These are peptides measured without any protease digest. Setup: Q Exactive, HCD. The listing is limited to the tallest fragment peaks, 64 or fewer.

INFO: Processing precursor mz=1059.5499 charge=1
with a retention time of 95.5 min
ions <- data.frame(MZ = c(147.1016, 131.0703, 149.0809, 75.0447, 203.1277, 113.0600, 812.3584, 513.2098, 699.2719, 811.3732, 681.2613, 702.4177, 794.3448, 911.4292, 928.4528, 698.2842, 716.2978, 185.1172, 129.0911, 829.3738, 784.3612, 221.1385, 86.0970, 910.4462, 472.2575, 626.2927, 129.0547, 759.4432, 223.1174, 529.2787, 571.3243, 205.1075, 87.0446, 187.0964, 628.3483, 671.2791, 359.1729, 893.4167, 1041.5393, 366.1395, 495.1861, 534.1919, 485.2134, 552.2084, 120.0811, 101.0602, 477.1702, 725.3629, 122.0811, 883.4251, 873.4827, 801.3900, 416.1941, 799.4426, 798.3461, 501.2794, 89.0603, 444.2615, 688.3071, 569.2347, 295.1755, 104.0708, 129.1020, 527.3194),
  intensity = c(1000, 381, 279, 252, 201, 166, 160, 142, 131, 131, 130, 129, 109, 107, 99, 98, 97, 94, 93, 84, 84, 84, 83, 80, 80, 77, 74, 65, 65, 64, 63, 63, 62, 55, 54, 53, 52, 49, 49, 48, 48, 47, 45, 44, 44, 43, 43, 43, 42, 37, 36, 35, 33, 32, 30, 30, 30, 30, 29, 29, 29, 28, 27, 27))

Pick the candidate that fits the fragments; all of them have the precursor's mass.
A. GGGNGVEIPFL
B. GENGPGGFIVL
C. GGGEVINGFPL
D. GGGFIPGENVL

Pick B, GENGPGGFIVL.

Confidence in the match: secure
Matched peaks: 702.4177 y7 | 759.4432 y8 | 873.4827 y9 | 569.2347 b7 | 716.2978 b8 | 829.3738 b9 | 928.4528 b10 | 495.1861 b6-NH3 | 552.2084 b7-NH3 | 698.2842 b8-H2O | 699.2719 b8-NH3 | 811.3732 b9-H2O | 812.3584 b9-NH3 | 910.4462 b10-H2O | 911.4292 b10-NH3 | 688.3071 a8 | 801.3900 a9 | 1041.5393 parent-H2O | 359.1729 internal PGGF | 472.2575 internal PGGFI | 571.3243 internal PGGFIV | 86.0970 Imm-L/I | 120.0811 Imm-F